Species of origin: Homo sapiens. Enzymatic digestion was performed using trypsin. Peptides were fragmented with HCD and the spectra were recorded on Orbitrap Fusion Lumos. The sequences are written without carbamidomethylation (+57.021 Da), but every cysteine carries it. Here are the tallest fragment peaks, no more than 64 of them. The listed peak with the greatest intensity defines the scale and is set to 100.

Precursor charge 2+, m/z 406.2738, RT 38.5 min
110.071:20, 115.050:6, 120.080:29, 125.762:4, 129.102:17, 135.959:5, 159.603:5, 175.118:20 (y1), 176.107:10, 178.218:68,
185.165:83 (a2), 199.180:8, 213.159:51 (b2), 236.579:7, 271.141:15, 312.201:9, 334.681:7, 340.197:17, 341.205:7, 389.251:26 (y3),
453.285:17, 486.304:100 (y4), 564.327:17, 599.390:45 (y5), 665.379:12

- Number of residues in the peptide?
  Peptide length = 7 residues.

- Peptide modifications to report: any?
  None.

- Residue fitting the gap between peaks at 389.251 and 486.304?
  The gap amounts to 97.053; the matching residue is proline (P) at residue mass 97.053.

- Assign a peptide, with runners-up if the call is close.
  {"LVLPITR": "95%"}

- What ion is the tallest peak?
  m/z 486.304 is labelled y4, which refers to the last 4 residues (PITR), charge 1+.